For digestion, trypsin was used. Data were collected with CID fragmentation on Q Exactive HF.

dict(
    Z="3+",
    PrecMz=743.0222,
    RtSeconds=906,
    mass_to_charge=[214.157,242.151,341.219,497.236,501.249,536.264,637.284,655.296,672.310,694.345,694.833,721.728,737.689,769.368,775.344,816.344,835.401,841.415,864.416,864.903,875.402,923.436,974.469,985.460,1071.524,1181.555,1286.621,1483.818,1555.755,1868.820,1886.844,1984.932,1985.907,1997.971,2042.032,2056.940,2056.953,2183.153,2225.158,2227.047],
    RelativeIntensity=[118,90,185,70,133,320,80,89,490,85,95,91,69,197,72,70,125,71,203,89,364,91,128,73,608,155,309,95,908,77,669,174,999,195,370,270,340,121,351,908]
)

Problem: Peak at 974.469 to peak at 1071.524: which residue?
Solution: The spacing comes out at 97.055. That corresponds to proline (P), residue mass 97.053.

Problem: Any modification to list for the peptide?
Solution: Yes, the following: carbamidomethylation on the N-terminus and carbamidomethylation on C4.

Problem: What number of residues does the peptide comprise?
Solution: Length: 21 residues.

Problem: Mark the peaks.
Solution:
214.16: a2
242.15: b2
341.22: b3
501.25: b4
536.26: y10^2+
655.30: b6-NH3
672.31: b6
694.35: y13^2+
769.37: b7
835.40: y16^2+
875.40: y8
923.44: b9-H2O
974.47: y9
1071.52: y10
1181.56: y11-H2O
1286.62: y12
1555.76: y15
1868.82: y18-H2O
1886.84: y18
1985.91: y19
2056.94: y20
2227.05: precursor

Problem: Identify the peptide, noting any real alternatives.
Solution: [+57.0215]-LAVC[+57.0215]GNPATSQPVTSSNHSSR
Probability: 90%

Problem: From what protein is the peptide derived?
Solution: E3 ubiquitin-protein ligase NEDD4 (Nedd4, P46935), residues 362 to 382.

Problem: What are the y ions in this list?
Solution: y8, y9, y10, y12, y13, y15, y16, y18, y19 and y20.

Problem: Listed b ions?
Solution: b2, b3, b4, b6 and b7.